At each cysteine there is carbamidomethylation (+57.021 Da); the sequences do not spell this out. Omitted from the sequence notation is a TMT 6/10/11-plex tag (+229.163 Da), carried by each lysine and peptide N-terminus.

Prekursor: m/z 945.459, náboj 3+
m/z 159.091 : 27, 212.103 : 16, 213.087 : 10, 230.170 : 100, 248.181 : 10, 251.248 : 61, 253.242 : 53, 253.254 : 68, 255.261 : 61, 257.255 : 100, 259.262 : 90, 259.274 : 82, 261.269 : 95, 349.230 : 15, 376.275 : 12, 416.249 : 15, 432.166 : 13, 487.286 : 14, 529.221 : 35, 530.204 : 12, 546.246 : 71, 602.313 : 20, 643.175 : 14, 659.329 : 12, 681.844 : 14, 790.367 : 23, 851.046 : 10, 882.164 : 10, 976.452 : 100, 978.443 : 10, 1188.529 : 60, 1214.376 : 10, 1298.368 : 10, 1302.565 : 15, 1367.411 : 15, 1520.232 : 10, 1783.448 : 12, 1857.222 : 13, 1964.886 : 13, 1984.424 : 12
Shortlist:
1. WADKNECAVNPDWMIPNCR, very high, 99%
Modifications: only the fixed ones
Chemical formula: C117[13C]8H190N32[15N]2O35S3
Calculated mass: 2833.3504 Da
Intensity explained: 40%
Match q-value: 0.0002
Species: Mytilus galloprovincialis
Order not shown by the fragments: K4-C7, A8-V9, P11-D12, P16-R19
Matched peaks:
m/z 546.246: y4
m/z 659.329: y5 +I
m/z 790.367: y6 +M
m/z 976.452: y7 +W
m/z 1188.529: y9 +PD
m/z 1302.565: y10 +N
m/z 416.249: b1 +W
m/z 487.286: b2 +A
m/z 602.313: b3 +D
m/z 681.844: b7^2
m/z 432.166: y3-17
m/z 529.221: y4-17
m/z 530.204: internal-PDWM
m/z 159.091: immonium W
m/z 230.170: intact tag

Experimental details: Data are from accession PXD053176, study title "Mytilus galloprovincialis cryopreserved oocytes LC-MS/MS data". Organism: Mytilus galloprovincialis. Experimental condition: material: oocytes; multiplexed conditions: seawater control, DMSO 1.5 M, ethylene glycol 1.5 M, each cryoprotectant with flash freezing or monitored slow freezing; fraction: 6. Digested with trypsin. MS instrument: LTQ Orbitrap Elite.